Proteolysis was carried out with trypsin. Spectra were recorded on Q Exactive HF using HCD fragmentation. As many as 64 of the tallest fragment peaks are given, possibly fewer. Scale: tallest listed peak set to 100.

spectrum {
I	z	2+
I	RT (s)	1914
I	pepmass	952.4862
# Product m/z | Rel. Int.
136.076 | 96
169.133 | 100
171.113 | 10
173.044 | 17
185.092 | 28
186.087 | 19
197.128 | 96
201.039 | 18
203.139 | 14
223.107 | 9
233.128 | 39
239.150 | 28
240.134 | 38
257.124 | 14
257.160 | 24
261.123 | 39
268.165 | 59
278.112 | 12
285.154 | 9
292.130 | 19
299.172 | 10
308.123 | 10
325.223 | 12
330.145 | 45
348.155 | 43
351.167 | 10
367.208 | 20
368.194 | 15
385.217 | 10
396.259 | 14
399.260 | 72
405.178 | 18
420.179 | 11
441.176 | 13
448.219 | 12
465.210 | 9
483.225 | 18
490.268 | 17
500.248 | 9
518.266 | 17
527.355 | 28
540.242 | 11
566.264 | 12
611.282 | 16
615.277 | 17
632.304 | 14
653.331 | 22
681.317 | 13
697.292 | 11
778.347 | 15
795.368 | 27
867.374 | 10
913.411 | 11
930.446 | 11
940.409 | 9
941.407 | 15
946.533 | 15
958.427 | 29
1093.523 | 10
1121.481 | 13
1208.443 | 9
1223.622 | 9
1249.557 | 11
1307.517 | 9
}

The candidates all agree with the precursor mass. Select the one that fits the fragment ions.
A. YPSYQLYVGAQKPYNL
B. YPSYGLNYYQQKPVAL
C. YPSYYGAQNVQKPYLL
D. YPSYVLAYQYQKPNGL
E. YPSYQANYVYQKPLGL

It's B: YPSYGLNYYQQKPVAL. b and y ions matched: 2 for A, 11 for B, 2 for C, 2 for D and 5 for E.

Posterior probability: 98%
Fragment assignments:
136.076  immonium Y
399.260  y4
268.165  internal-PVA
330.145  b3-H2O
348.155  b3
233.128  a2
261.123  b2
958.427  b8
527.355  y5
795.368  b7
653.331  a6
405.178  internal-PSYG
941.407  b8-NH3
946.533  y8
778.347  b7-NH3
632.304  internal-PSYGLN
203.139  y2
396.259  internal-KPVA
681.317  b6
441.176  internal-NYY
1121.481  b9
448.219  internal-YGLN
325.223  internal-KPV
1249.557  b10
308.123  internal-SYG
385.217  internal-QQK
940.409  b8-H2O
285.154  internal-GLN